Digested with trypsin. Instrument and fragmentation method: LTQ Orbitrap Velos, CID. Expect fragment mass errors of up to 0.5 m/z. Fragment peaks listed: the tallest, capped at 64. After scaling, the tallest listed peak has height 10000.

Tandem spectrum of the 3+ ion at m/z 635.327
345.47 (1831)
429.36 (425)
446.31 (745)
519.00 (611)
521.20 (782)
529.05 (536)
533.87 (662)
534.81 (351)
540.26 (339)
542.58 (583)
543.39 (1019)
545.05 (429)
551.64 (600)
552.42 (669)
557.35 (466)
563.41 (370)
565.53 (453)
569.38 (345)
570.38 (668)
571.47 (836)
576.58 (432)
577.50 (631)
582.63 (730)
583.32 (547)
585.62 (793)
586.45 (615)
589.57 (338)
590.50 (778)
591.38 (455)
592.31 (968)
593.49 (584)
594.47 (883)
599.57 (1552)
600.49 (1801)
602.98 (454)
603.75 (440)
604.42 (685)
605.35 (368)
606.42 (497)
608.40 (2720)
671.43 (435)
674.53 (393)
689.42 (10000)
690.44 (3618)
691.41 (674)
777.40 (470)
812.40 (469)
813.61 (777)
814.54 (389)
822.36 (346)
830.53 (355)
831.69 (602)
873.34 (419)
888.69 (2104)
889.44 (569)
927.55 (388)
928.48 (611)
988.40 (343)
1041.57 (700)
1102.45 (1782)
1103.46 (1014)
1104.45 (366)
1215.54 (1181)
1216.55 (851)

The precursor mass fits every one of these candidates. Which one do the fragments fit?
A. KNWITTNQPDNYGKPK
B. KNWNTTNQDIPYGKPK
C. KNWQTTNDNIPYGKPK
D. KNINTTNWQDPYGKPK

Option C. Matched b and y ions per candidate: 7 for A, 12 for B, 15 for C and 10 for D.

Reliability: firm, 99%
Fragment ions:
345.47: y6++
540.26: b4-NH3
557.35: b4
592.31: y5
608.40: b10++
674.53: y12++
689.42: y6
690.44: y6 isotope
873.34: b7
888.69: y15++
988.40: b8
1102.45: b9
1103.46: b9 isotope
1215.54: b10
1216.55: b10 isotope